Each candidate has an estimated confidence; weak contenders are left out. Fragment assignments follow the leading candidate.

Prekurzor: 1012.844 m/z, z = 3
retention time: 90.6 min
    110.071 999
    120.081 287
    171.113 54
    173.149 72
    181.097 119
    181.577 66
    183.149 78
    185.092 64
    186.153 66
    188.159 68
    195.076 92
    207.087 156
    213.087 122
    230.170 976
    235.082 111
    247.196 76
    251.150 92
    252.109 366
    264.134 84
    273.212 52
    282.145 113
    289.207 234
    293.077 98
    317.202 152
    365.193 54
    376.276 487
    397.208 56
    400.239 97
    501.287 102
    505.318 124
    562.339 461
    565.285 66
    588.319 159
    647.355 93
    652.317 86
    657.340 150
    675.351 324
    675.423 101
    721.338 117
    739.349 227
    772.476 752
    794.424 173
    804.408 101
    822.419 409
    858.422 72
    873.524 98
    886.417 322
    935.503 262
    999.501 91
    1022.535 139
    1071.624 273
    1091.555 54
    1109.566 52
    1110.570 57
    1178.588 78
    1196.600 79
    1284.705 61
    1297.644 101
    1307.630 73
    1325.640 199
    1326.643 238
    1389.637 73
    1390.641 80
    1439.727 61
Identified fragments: 376.276: y1 +K(+229.16) | 505.318: y2 +E | 562.339: y3 +G | 675.423: y4 +L | 772.476: y5 +P | 873.524: y6 +T | 1071.624: y8 +PT | 317.202: b1 +(+229.16)-S | 565.285: b3 +M(+15.99)T | 652.317: b4 +S | 739.349: b5 +S | 886.417: b6 +F | 999.501: b7 +L | 1389.637: b11 | 400.239: b2-CH4SO | 501.287: b3-CH4SO | 588.319: b4-CH4SO | 675.351: b5-CH4SO | 721.338: b5-H2O | 822.419: b6-CH4SO | 935.503: b7-CH4SO | 1022.535: b8-CH4SO | 1109.566: b9-CH4SO | 1196.600: b10-CH4SO | 1325.640: b11-CH4SO | 289.207: a1 | 858.422: a6 | 171.113: int. LG | 185.092: int. PD-CO | 213.087: int. PD | 251.150: int. IH | 252.109: int. HN | 365.193: int. IHN | 397.208: int. PTTP | 110.071: Imm-H | 120.081: Imm-F | 230.170: tag ion | 1110.570: b9-CH4SO M+1 | 1326.643: b11-CH4SO M+1 | 1390.641: b11 M+1
Putative peptide: (+229.16)-SM(+15.99)TSSFLSSSEIHNPDPTTPLGEK(+229.16) (prob. 0.99)
Modified residues: a TMT 6/10/11-plex tag on the N-terminus, oxidation on M2 and a TMT 6/10/11-plex tag on K24
Chemical formula: C125[13C]8H212N30[15N]2O46S
Source protein: Reticulon-3 (Rtn3, Q9ES97)
Species: Mus musculus
Precursor neutral mass: 3035.510 Da
Order not shown by the fragments: M2-T3, S8-E11, I12-D16, P17-T18

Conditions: The sample is from Mus musculus. Conditions of this sample: strain: C57BL/6J background; material: hippocampus; time: postnatal day 20; extract: total proteome (phospho-enrichment flow-through), high-pH reversed-phase fraction; tmt mix: 5 control and 5 Ndr1/2 double knockout hippocampi; fraction: high-pH fraction 4. Protease: trypsin. Spectra were recorded on Orbitrap Eclipse using HCD fragmentation.